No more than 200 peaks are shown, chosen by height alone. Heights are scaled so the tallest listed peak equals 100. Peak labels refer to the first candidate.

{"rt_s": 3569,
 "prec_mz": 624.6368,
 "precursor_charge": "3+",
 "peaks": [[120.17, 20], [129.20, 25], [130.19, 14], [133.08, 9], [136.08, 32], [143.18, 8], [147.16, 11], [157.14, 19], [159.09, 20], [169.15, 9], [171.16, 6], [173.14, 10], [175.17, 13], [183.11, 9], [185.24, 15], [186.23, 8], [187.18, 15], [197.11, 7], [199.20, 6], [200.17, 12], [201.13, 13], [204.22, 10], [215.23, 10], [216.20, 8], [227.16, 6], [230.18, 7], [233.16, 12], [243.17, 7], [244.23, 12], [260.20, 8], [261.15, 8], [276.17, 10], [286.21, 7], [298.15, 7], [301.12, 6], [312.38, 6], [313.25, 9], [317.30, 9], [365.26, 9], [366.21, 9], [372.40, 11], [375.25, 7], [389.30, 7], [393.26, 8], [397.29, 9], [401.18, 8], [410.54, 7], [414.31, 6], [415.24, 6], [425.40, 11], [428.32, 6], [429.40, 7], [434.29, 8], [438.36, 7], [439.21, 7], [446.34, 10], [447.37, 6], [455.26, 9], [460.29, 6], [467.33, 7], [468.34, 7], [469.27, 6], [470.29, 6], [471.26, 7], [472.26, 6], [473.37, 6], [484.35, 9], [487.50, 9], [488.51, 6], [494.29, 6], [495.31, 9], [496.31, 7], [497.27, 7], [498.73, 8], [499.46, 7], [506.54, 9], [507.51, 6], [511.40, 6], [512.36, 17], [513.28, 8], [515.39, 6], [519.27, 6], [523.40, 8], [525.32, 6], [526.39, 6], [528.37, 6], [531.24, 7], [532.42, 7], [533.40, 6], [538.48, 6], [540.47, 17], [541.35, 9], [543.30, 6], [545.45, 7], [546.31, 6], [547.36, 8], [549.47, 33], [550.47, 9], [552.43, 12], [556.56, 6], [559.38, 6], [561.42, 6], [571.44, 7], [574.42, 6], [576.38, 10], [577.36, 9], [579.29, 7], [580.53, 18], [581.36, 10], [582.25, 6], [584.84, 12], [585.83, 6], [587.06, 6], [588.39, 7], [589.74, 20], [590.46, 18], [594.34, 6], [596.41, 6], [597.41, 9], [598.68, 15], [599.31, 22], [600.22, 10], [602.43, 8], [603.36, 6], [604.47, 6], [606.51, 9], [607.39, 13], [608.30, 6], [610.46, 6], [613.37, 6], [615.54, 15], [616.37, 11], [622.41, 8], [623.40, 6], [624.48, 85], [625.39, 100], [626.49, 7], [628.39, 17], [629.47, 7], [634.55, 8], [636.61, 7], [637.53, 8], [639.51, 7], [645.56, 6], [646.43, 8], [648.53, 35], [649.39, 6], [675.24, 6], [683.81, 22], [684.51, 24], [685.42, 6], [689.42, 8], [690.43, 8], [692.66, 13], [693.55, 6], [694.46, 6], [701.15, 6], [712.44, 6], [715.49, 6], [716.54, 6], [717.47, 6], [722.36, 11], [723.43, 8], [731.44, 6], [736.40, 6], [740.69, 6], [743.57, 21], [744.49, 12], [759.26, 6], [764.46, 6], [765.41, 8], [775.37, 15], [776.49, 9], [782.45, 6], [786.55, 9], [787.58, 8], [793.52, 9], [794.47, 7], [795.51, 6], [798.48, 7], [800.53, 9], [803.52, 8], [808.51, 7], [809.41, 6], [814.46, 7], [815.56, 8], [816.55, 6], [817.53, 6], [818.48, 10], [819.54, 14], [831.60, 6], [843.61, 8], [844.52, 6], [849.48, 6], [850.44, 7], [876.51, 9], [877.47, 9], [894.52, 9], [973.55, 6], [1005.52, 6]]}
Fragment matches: 648.53 b11 2+, 549.47 b9 2+, 129.20 a1, 683.81 b12 2+, 120.17 immonium F, 775.37 y7, 598.68 b10 2+, 185.24 b3 2+, 233.16 y2, 244.23 a2, 425.40 b7 2+, 776.49 y7 13C, 876.51 y8, 393.26 y3
Peptide candidates:
- RDPDEVHFTVVALC[Carbamidomethyl]DV: 99%
Calculated mass: 1870.8883 Da
Precursor error: +0.1 ppm
Intensity explained: 12%
Backbone bonds with an ion: 9 of 15
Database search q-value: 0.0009
Protein's organism: Exaiptasia diaphana
Neutral mass: 1870.889 Da
Residues whose order the peaks leave open: R1-P3, D4-H7, D15-V16

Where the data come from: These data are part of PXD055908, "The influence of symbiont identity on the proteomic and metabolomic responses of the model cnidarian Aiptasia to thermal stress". The sample was sourced from Exaiptasia diaphana. The sample: material: host tissue fraction (symbionts removed). Digestion protease: trypsin. Instrument: Orbitrap Fusion Lumos; fragmentation: HCD. MS2 resolution: low (0.5 m/z tolerance).